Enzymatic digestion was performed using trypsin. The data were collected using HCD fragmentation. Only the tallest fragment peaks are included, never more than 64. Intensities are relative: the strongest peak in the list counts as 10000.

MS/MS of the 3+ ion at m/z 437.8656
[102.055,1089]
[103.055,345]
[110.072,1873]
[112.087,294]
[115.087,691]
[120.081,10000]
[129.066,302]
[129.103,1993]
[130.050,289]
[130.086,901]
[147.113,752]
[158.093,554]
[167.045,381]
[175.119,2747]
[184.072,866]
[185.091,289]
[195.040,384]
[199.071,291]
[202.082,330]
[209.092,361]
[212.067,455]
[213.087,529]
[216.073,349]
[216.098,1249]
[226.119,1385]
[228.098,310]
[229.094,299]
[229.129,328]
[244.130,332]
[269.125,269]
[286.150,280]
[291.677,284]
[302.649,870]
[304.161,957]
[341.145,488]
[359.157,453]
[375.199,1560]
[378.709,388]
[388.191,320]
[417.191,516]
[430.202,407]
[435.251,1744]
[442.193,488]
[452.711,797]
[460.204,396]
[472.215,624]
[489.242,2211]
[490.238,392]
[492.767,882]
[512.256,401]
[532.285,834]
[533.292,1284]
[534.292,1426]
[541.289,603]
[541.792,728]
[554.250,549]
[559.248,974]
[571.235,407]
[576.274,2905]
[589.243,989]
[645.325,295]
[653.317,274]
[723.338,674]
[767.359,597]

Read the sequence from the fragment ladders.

Precursor (3+) at m/z 437.8656: neutral mass 1310.575 Da.

y ladder, starting at 19.018 for water plus a proton, read from the C-terminus:
y1 175.119: +156.101 = R
y2 304.161: +129.042 = E
y3 375.199: +71.038 = A
y4 489.242: +114.043 = N
y5 576.274: +87.032 = S
y6 723.338: +147.064 = F
Interval from the last y ion to the full peptide (MH+): 588.24 = an unresolved gap

b ions: N-terminus first, starting mass one proton (1.007):
b2 244.130: +243.123 = a gap (could be D + K, or R + S, in either order)
b3 359.157: +115.027 = D
b4 460.204: +101.047 = T
b5 589.243: +129.039 = E

Reading, N- to C-terminus: (243.123 Da)DTEFSNAER (unresolved stretches are given as masses).

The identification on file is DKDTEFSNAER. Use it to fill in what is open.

- DK: calculated 243.122, observed 243.123
Whole peptide: calculated 1310.574 Da, measured 1310.575.

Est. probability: 0.99
Peak assignments:
102.055 → imm. E
112.087 → imm. R-NH3
120.081 → imm. F
158.093 → y1-NH3
175.119 → y1
184.072 → int SN-H2O
202.082 → int SN
226.119 → b2-H2O
244.130 → b2
286.150 → y2-H2O
304.161 → y2
341.145 → b3-H2O
359.157 → b3
375.199 → y3
442.193 → b4-H2O
460.204 → b4
472.215 → y4-NH3
489.242 → y4
559.248 → y5-NH3
571.235 → b5-H2O
576.274 → y5
589.243 → b5
723.338 → y6